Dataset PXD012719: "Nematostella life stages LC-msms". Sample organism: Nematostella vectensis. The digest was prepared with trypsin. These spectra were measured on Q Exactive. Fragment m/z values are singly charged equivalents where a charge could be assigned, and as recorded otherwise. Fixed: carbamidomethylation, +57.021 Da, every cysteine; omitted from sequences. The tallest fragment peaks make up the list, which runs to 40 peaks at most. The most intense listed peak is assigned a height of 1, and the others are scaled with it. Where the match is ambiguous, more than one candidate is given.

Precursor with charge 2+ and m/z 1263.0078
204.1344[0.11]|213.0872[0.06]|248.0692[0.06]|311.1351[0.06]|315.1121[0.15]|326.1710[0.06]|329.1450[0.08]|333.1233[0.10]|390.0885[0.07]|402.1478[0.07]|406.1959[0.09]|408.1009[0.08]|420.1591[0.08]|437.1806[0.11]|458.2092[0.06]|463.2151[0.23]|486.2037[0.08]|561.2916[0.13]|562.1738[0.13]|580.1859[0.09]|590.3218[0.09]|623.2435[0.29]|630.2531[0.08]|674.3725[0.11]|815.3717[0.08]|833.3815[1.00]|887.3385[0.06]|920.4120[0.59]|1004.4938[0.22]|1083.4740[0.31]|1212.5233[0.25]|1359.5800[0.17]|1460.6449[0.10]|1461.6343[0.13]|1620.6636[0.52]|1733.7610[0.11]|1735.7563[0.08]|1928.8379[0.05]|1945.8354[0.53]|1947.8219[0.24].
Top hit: ATCSCPDICTFEYSPLCGSDGK, high
Mods: only the fixed ones
Matched intensity: 82%
Bonds covered: 15 of 21
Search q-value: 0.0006
Protein match: Kazal-like domain-containing protein (NEMVEDRAFT_v1g8226, A7T5U4)
Protein positions: 23-44
Protein's organism: Nematostella vectensis
Observed mass: 2524.001 Da
Residues the ladder does not order: A1-C3, P6-D7, P15-L16, S19-D20, G21-K22
Labelled peaks: 204.13 is y2 | 213.09 is int. PD | 248.07 is int. CS | 315.11 is b3-H2O | 326.17 is int. PDI | 333.12 is b3 | 390.09 is int. CSC-H2O | 402.15 is b4-H2O | 406.20 is y4 | 408.10 is int. CSC | 420.16 is b4 | 458.21 is int. SPLC | 463.22 is y5 | 486.20 is int. CPDI | 562.17 is b5-H2O | 580.19 is b5 | 623.24 is y6 | 630.25 is int. PLCGSD | 815.37 is y8-H2O | 833.38 is y8 | 887.34 is b8-H2O | 920.41 is y9 | 1083.47 is y10 | 1212.52 is y11 | 1359.58 is y12 | 1460.64 is y13 | 1620.66 is y14 | 1733.76 is y15 | 1928.84 is y17-NH3 | 1945.84 is y17